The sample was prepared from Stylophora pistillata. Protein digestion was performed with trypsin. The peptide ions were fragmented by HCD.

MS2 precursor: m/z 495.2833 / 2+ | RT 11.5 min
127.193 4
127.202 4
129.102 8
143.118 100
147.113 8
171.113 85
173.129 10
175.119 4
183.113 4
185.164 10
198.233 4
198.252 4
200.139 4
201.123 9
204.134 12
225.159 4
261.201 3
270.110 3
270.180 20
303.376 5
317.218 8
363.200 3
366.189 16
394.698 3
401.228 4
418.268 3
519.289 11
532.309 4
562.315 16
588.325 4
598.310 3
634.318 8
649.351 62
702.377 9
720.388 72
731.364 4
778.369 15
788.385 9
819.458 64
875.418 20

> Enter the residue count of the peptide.
Residues: 11.

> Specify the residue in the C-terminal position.
K (lysine).

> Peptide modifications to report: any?
Nope.

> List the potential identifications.
AVVASGSTLGK, 0.99

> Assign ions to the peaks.
y1	147.113
y2	204.134
y3	317.218
y4	418.268
y6	562.315
y7	649.351
y8	720.388
y9	819.458
b2	171.113
b3	270.180
y1-H2O	129.102
y8-H2O	702.377
y9-H2O^2	401.228
a2	143.118

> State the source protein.
Adenylate kinase (ak2, A0A2B4RS52), residues 76 to 86.

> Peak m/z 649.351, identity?
For m/z 649.351, the assignment is y7: the last 7 residues (SGSTLGK), charge 1+.

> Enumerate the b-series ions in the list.
b2 and b3.